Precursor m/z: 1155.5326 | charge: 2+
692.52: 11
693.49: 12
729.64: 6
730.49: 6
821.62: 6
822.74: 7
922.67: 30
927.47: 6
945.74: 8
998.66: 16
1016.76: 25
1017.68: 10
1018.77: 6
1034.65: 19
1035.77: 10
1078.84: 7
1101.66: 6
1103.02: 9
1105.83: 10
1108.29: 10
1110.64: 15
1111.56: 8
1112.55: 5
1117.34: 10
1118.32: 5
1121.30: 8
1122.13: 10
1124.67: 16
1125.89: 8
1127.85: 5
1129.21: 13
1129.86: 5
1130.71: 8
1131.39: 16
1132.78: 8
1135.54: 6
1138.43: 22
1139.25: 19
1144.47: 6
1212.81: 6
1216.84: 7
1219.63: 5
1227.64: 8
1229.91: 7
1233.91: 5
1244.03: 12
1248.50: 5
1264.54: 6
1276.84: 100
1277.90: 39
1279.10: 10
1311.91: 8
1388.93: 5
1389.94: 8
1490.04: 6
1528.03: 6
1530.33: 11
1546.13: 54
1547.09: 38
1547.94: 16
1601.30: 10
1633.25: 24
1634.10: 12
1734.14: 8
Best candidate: ASTTDTTSPTAPTGVTEGTGQDSK
How sure: strong
Calculated mass: 2309.0507 Da
Mass error: -0.0 ppm
Share of listed intensity explained: 46%
Bonds covered: 7 of 23
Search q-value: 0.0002
Assignments: y7 = 692.52, y8 = 821.62, y9 = 922.67, y11 = 1078.84, y13 = 1276.84, y16 = 1546.13, y18 = 1734.14, b11 = 1034.65, b15 = 1388.93, b16 = 1490.04, y16-H2O = 1528.03, b10-H2O = 945.74, b11-H2O = 1016.76, b11-H2O M+1 = 1017.68, b11 M+1 = 1035.77, y13 M+1 = 1277.90, y16 M+1 = 1547.09

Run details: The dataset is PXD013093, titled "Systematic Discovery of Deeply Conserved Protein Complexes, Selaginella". The sample was obtained from Selaginella moellendorffii. Sample details: run type: fraction series; material: green tissue; extract: native protein extract, size exclusion chromatography; fraction: SEC fraction 12. Peptides were generated by digestion with trypsin. MS instrument: Orbitrap Fusion Lumos. Fragment masses are of low resolution, good to about 0.5 m/z.